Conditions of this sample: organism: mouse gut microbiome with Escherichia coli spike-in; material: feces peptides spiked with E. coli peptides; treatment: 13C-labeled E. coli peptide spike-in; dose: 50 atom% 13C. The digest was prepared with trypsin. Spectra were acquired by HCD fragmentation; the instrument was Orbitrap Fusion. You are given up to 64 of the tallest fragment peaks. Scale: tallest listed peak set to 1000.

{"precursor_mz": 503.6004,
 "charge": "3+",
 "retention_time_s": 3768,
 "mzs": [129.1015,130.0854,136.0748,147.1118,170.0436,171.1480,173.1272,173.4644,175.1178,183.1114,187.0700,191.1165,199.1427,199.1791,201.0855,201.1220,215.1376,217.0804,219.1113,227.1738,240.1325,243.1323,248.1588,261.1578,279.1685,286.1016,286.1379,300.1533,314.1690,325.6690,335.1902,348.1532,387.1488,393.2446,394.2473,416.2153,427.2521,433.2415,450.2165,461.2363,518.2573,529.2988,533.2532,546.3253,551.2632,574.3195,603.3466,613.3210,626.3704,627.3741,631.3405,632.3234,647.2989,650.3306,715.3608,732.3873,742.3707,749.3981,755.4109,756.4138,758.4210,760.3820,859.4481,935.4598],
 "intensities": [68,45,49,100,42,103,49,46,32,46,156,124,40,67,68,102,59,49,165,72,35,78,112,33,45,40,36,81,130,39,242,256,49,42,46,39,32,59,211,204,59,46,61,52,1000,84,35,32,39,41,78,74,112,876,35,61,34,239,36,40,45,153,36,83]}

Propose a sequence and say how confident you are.
FAELLGEVVTN[Deamidated]STK
Conf.: confident, 99%

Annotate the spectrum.
147.1118 [y1+], 248.1588 [y2+], 335.1902 [y3+], 450.2165 [y4+], 551.2632 [y5+], 650.3306 [y6+], 325.6690 [y6++], 749.3981 [y7+], 935.4598 [y9+], 219.1113 [b2+], 348.1532 [b3+], 461.2363 [b4+], 574.3195 [b5+], 631.3405 [b6+], 760.3820 [b7+], 859.4481 [b8+], 129.1015 [y1-H2O+], 130.0854 [y1-NH3+], 533.2532 [y5-H2O+], 632.3234 [y6-H2O+], 742.3707 [b7-H2O+], 191.1165 [a2+], 433.2415 [a4+], 546.3253 [a5+], 603.3466 [a6+], 732.3873 [a7+], 171.1480 [VV-CO internal], 173.1272 [VT-CO internal], 183.1114 [VT-H2O internal], 187.0700 [GE internal], 199.1427 [VV internal], 199.1791 [LL-CO internal], 201.0855 [AE internal], 201.1220 [VT internal], 215.1376 [EL-CO internal], 217.0804 [TN[Deamidated] internal], 227.1738 [LL internal], 243.1323 [EL internal], 286.1379 [GEV internal], 300.1533 [LGE internal], 314.1690 [AEL internal], 427.2521 [AELL internal]